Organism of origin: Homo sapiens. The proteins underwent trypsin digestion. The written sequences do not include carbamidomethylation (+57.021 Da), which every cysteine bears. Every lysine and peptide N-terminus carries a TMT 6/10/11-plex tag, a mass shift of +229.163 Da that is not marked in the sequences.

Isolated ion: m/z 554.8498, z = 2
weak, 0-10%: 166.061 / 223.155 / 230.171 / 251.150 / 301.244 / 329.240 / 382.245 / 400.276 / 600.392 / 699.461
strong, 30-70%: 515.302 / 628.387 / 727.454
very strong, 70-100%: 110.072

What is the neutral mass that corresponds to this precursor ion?
1107.685 Da = 2 × (m/z − 1.00728).

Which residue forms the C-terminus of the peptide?
Leucine or isoleucine (L/I)

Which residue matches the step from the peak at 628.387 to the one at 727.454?
The step is 99.067; valine (V) has residue mass 99.068 and matches it.

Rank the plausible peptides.
VADLVHIL
Conf.: 98%

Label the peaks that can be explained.
110.072 H immonium | 727.454 b(5) | 628.387 b(4) | 515.302 b(3) | 223.155 internal HI-28 | 699.461 a(5) | 251.150 internal HI | 230.171 cleaved tag | 329.240 b(1) | 400.276 b(2) | 301.244 a(1) | 600.392 a(4) | 382.245 y(3)

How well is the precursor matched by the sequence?
Compared with the calculated m/z (554.8500), the error amounts to -0.4 ppm.